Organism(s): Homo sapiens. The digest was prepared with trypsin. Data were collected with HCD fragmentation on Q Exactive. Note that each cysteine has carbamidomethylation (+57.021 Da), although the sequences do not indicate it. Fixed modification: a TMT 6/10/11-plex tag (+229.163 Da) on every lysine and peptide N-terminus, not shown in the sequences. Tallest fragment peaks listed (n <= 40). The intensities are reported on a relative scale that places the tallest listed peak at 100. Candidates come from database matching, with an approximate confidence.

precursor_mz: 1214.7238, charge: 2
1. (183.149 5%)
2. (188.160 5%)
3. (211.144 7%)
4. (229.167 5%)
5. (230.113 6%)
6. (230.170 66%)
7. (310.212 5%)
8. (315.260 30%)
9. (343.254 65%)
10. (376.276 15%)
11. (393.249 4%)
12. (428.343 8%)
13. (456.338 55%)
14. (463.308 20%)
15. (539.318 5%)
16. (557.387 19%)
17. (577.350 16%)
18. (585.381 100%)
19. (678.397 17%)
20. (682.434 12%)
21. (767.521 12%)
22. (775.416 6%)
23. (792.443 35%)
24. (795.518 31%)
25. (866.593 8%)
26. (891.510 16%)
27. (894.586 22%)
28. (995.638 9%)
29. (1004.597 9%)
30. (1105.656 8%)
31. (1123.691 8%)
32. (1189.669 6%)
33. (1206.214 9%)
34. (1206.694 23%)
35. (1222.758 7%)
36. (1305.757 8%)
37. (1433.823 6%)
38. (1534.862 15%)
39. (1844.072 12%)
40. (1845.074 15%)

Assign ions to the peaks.
- 376.28: y1 +K
- 463.31: y2 +S
- 577.35: y3 +N
- 678.40: y4 +T
- 792.44: y5 +N
- 891.51: y6 +V
- 1004.60: y7 +L
- 1206.69: y9 +TT
- 1305.76: y10 +V
- 1433.82: y11 +Q
- 1534.86: y12 +T
- 1844.07: y15 +PLV
- 343.25: b1 +L
- 456.34: b2 +L
- 585.38: b3 +E
- 682.43: b4 +P
- 795.52: b5 +L
- 894.59: b6 +V
- 995.64: b7 +T
- 1123.69: b8 +Q
- 1222.76: b9 +V
- 775.42: y5-NH3
- 1189.67: y9-NH3
- 315.26: a1
- 428.34: a2
- 557.39: a3
- 767.52: a5
- 866.59: a6
- 1206.21: precursor-NH3^2+
- 183.15: int PL-CO
- 211.14: int PL
- 230.11: int TQ
- 310.21: int PLV
- 539.32: int PLVTQ
- 230.17: whole tag
- 1845.07: y15 M+1

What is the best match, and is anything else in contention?
  LLEPLVTQVTTLVNTNSK | almost certain, 98%

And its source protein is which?
Catenin alpha-1 (CTNNA1, P35221), residues 28 to 45.

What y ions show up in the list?
y1, y2, y3, y4, y5, y6, y7, y9, y10, y11, y12 and y15.

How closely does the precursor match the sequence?
Calculated m/z 1214.7250 implies an error of -1.0 ppm.